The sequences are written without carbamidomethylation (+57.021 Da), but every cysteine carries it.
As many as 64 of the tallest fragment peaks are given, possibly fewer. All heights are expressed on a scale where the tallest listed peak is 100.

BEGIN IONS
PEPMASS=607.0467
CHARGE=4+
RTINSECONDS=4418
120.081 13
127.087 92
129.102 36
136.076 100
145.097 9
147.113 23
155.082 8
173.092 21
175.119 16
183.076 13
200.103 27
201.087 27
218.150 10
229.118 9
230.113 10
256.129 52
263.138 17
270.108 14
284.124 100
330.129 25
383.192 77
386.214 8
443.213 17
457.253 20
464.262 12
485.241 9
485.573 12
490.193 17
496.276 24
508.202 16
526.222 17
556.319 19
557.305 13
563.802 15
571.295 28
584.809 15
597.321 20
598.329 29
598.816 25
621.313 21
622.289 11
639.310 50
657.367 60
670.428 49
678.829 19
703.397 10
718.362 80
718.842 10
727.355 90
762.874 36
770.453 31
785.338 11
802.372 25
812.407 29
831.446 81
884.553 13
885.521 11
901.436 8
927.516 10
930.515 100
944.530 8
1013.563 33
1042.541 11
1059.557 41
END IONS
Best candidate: NPAENIYVAPDDTISIDHERR
Assignment confidence: firm
Other contenders: n/a
Elemental formula: C103H161N31O37; Calculated mass: 2424.1670 Da; Error: -3.8 ppm; Share of listed intensity explained: 36%; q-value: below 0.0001
Marked peaks:
ion	m/z
y1+	175.119
y4+	597.321
y9++	563.802
y10++	621.313
y11++	678.829
y12++	727.355
y12+++	485.241
y13++	762.874
y14++	812.407
b5+	526.222
b6+	639.310
b7+	802.372
b8+	901.436
y12-NH3++	718.842
b6-NH3+	622.289
internal APD	284.124
internal VAPD	383.192
imm(Y)	136.076
y12+++ isotope	485.573

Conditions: The sample was digested using trypsin. These are HCD spectra acquired on Orbitrap Exploris 480.